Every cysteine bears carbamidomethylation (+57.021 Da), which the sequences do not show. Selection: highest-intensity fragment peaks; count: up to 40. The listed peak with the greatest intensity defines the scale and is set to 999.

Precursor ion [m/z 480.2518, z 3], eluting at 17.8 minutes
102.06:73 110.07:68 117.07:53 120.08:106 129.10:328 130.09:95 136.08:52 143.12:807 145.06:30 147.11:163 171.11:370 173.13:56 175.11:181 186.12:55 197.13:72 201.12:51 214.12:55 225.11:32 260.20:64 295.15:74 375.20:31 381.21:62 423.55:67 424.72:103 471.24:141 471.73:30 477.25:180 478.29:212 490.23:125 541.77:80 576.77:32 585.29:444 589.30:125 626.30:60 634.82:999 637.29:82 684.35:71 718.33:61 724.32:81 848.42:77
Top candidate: AVVSEHREELNR
Chance of being right: 90%
Modifications: none; Elemental formula: C59H99N21O21; Explained intensity: 57%; Bonds covered: 5 of 11; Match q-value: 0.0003; Source protein: (wild Malaysian banana) hypothetical protein (GSMUA_190790.1, A0A804IH32); Neutral mass: 1437.734 Da; Residues whose order the peaks leave open: H6-R12
What each peak is: y7++ at 477.25, y8++ at 541.77, y9++ at 585.29, y10++ at 634.82, y10+++ at 423.55, y11++ at 684.35, b2 at 171.11, y9-NH3++ at 576.77, y10-NH3++ at 626.30, b7-H2O++ at 381.21, a2 at 143.12, immonium E at 102.06, immonium H at 110.07

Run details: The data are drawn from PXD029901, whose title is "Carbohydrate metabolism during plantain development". Organism: Musa AAB Group. Sample conditions: material: fruit pulp; extract: phenol extraction, ammonium acetate precipitation, tryptic digest. The digesting enzyme was trypsin. Instrument for these spectra: Q Exactive.